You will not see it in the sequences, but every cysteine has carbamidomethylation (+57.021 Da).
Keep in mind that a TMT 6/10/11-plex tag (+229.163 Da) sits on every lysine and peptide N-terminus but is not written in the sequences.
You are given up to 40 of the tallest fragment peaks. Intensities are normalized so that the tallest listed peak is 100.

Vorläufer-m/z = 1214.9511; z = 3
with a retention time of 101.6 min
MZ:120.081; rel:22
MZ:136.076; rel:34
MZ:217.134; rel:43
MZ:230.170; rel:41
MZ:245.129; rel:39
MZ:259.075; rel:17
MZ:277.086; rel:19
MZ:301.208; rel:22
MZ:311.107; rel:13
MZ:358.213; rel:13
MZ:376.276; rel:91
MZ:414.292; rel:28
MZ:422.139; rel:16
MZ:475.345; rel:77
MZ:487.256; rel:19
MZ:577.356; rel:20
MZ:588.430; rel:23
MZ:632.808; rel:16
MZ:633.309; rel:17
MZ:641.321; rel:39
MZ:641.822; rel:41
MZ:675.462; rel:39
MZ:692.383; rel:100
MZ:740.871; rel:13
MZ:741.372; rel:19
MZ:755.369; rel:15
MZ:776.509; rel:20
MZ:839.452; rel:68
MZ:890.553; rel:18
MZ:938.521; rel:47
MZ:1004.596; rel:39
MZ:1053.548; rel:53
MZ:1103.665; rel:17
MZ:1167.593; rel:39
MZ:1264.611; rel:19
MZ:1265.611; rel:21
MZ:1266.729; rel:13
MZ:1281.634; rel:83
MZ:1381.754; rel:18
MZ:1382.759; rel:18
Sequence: ALYDFVDNNPFIEM[Oxidation]YAIDYVNNTSIVK
Certainty: almost certain, 99%
Modifications: oxidation on M14; Chemical formula: C162[13C]8H254N34[15N]2O50S; Share of listed intensity explained: 87%; Cleavages seen: 19 of 26; Observed mass: 3641.831 Da; Order not shown by the fragments: P10-I17
Peak assignments:
MZ:120.081; rel:22; ion:imm. F
MZ:136.076; rel:34; ion:imm. Y
MZ:217.134; rel:43; ion:int. PF-CO
MZ:230.170; rel:41; ion:intact tag
MZ:245.129; rel:39; ion:int. PF
MZ:259.075; rel:17; ion:int. EM[Oxidation]-H2O
MZ:277.086; rel:19; ion:int. EM[Oxidation]
MZ:301.208; rel:22; ion:b1+
MZ:311.107; rel:13; ion:int. M[Oxidation]Y
MZ:358.213; rel:13; ion:int. PFI
MZ:376.276; rel:91; ion:y1+
MZ:414.292; rel:28; ion:b2+
MZ:422.139; rel:16; ion:unassigned
MZ:475.345; rel:77; ion:y2+
MZ:487.256; rel:19; ion:int. PFIE
MZ:577.356; rel:20; ion:b3+
MZ:588.430; rel:23; ion:y3+
MZ:632.808; rel:16; ion:unassigned
MZ:633.309; rel:17; ion:unassigned
MZ:641.321; rel:39; ion:unassigned
MZ:641.822; rel:41; ion:unassigned
MZ:675.462; rel:39; ion:y4+
MZ:692.383; rel:100; ion:b4+
MZ:740.871; rel:13; ion:unassigned
MZ:741.372; rel:19; ion:unassigned
MZ:755.369; rel:15; ion:unassigned
MZ:776.509; rel:20; ion:y5+
MZ:839.452; rel:68; ion:b5+
MZ:890.553; rel:18; ion:y6+
MZ:938.521; rel:47; ion:b6+
MZ:1004.596; rel:39; ion:y7+
MZ:1053.548; rel:53; ion:b7+
MZ:1103.665; rel:17; ion:y8+
MZ:1167.593; rel:39; ion:b8+
MZ:1264.611; rel:19; ion:b9-NH3+
MZ:1265.611; rel:21; ion:b9-NH3+ iso1
MZ:1266.729; rel:13; ion:y9+
MZ:1281.634; rel:83; ion:b9+
MZ:1381.754; rel:18; ion:y10+
MZ:1382.759; rel:18; ion:y10+ iso1

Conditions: The biological material was derived from Drosophila melanogaster. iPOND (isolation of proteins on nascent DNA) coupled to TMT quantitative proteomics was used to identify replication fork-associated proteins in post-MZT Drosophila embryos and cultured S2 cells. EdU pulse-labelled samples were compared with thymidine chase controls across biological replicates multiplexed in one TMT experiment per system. EdU pulse (about 10 min) or thymidine chase (30 min), formaldehyde fixation, click biotinylation, streptavidin capture; trypsin digestion, TMT10plex labelling, MudPIT LC-MS/MS on Exploris 480 (embryos) or Q Exactive HF (S2 cells), Proteome Discoverer search results. Experimental condition: extract: iPOND streptavidin pull-down of EdU-labelled nascent chromatin; multiplexed conditions: EdU pulse and thymidine chase replicates. Digestion of the proteins employed trypsin. Ion dissociation was performed by HCD.